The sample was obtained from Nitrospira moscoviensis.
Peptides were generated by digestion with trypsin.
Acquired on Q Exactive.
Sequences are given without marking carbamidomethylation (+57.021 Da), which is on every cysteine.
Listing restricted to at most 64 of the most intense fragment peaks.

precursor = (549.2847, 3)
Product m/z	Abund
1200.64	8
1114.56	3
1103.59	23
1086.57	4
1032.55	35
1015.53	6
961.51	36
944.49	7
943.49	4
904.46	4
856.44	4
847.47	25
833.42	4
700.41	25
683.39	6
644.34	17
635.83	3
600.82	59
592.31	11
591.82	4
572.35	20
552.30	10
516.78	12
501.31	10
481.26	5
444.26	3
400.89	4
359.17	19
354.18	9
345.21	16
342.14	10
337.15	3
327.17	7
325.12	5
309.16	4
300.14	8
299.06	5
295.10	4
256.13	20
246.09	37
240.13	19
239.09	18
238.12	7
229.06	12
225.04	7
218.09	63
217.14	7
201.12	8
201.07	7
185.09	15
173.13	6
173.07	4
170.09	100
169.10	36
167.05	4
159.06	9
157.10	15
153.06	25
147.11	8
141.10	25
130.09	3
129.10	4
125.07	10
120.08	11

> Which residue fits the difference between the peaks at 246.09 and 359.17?
The spacing comes out at 113.08. That corresponds to leucine or isoleucine (L/I), residue mass 113.08.

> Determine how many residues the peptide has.
15 residues long.

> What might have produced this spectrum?
NMLSPAANFQARPTK 0.99

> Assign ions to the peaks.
{"F immonium": 120.08, "y1-18": 129.10, "y1-17": 130.09, "internal PA-28": 141.10, "y1": 147.11, "internal SP-28": 157.10, "internal PA": 169.10, "internal LS-28": 173.13, "internal SP": 185.09, "internal LS": 201.12, "a2": 218.09, "b2-17": 229.06, "internal SPA-18": 238.12, "internal PAA": 240.13, "b2": 246.09, "internal SPA": 256.13, "internal SPAA": 327.17, "b3-17": 342.14, "y3": 345.21, "internal PAAN": 354.18, "b3": 359.17, "y8^2": 481.26, "y4": 501.31, "y9^2": 516.78, "y10^2": 552.30, "y5": 572.35, "y11-18^2": 591.82, "y11-17^2": 592.31, "y11^2": 600.82, "y12-17^2": 635.83, "y12^2": 644.34, "y6": 700.41, "y7": 847.47, "y8-17": 944.49, "y8": 961.51, "y9-17": 1015.53, "y9": 1032.55, "y10-17": 1086.57, "y10": 1103.59, "y11": 1200.64}

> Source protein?
Alginate export domain-containing protein (NITMOv2_4425, A0A0K2GIM6), residues 461 to 475.

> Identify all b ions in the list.
b2 and b3.

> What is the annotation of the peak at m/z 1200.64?
m/z 1200.64 is identified as y11, representing the last 11 residues (PAANFQARPTK), charge 1+.